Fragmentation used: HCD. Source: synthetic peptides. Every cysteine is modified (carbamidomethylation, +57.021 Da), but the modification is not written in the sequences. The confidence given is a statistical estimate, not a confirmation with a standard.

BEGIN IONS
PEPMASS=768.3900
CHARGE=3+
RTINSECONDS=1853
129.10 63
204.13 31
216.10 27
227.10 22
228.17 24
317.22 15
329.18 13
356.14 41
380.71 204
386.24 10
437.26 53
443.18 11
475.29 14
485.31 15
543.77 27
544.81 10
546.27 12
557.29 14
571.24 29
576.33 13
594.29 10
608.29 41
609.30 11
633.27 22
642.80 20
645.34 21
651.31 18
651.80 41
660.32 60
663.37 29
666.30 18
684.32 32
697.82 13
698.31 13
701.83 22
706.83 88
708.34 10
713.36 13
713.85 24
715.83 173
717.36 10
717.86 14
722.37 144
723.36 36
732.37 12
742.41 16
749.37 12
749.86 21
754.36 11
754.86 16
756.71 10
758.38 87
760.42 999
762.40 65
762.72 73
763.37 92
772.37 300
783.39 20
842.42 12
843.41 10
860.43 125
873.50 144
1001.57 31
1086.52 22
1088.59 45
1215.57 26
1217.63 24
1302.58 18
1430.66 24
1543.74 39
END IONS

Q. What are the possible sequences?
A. VKSGLCSQPEESQLPSTSALGK [firm]

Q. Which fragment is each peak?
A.
204.13 y_2
317.22 y_3
475.29 y_5
576.33 y_6
663.37 y_7
760.42 y_8
380.71 y_8++
873.50 y_9
437.26 y_9++
1001.57 y_10
1088.59 y_11
544.81 y_11++
1217.63 y_12
722.37 y_14++
228.17 b_2
485.31 b_5
645.34 b_6
732.37 b_7
860.43 b_8
1086.52 b_10
543.77 b_10++
1215.57 b_11
608.29 b_11++
651.80 b_12++
1430.66 b_13
715.83 b_13++
1543.74 b_14
772.37 b_14++
129.10 y_1-H2O
742.41 y_8-H2O
713.36 y_14-H2O++
713.85 y_14-NH3++
842.42 b_8-H2O
642.80 b_12-H2O++
706.83 b_13-H2O++
763.37 b_14-H2O++
762.72 precursor-NH3+++
216.10 SQ internal
227.10 PE internal
329.18 SQL internal
356.14 PEE internal
386.24 KSGL internal
443.18 PEES internal
557.29 PSTSAL internal
571.24 PEESQ internal
684.32 PEESQL internal

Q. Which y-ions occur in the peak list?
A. y2, y3, y5, y6, y7, y8, y9, y10, y11, y12 and y14.

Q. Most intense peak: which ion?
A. The m/z 760.42 peak is y_8, meaning the last 8 residues (PSTSALGK), charge 1+.

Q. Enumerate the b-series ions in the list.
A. b2, b5, b6, b7, b8, b10, b11, b12, b13 and b14.